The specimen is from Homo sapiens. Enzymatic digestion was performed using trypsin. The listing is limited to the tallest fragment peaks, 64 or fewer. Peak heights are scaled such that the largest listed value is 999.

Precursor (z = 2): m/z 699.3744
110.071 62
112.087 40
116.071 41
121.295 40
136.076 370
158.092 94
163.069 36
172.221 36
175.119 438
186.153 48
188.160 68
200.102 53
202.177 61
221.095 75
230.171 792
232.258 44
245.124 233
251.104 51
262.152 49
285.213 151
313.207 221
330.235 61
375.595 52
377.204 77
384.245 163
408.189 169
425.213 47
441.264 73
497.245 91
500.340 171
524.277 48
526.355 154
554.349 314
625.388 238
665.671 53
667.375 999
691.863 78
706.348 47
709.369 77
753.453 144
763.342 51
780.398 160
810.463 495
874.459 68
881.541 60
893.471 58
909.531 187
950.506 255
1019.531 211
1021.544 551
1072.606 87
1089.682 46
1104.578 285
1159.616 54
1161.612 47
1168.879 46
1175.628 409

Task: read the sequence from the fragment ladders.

Given a precursor m/z of 699.3744 and a charge of 2+, the neutral mass equals 1396.734 Da.

The y ions, taken from the C-terminus, build up from water plus a proton (19.018):
y1 175.119: +156.101 = R
y2 262.152: +87.033 = S
y3 425.213: +163.061 = Y
y4 524.277: +99.064 = V
y6 709.369: +185.092 = a gap that could be A + N, or G + Q
y7 780.398: +71.029 = A
y8 893.471: +113.073 = L/I
y9 950.506: +57.035 = G
y10 1021.544: +71.038 = A
Going from the last y ion to the whole peptide (MH+): 376.20 = M(+15.99) with the terminal +229.16

b-ion ladder, read starting at the N-terminus, from a single proton (1.007):
b1 377.204: +376.197 = M(+15.99) with the terminal +229.16
b 874.459: +497.255 = an unassigned stretch

That gives (tmt)-M(ox)AGLA<gap 185.092>VYSR; these steps do not settle the rest. Mass does not tell L from I, so L stands for either.

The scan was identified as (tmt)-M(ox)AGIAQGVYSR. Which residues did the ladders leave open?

185.092 = QG (calculated 185.080)
Calculated mass 1396.734 Da; observed 1396.734 Da.

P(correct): 99%
Marked peaks:
m/z 112.087: imm. R-NH3
m/z 136.076: imm. Y
m/z 158.092: y1-NH3
m/z 175.119: y1
m/z 230.171: cleaved tag
m/z 245.124: y2-NH3
m/z 262.152: y2
m/z 377.204: b1
m/z 384.245: b2-CH4SO
m/z 408.189: y3-NH3
m/z 425.213: y3
m/z 441.264: b3-CH4SO
m/z 524.277: y4
m/z 554.349: b4-CH4SO
m/z 625.388: b5-CH4SO
m/z 667.375: p-CH4SO^2
m/z 709.369: y6
m/z 780.398: y7
m/z 810.463: b7-CH4SO
m/z 874.459: b7
m/z 893.471: y8
m/z 909.531: b8-CH4SO
m/z 950.506: y9
m/z 1021.544: y10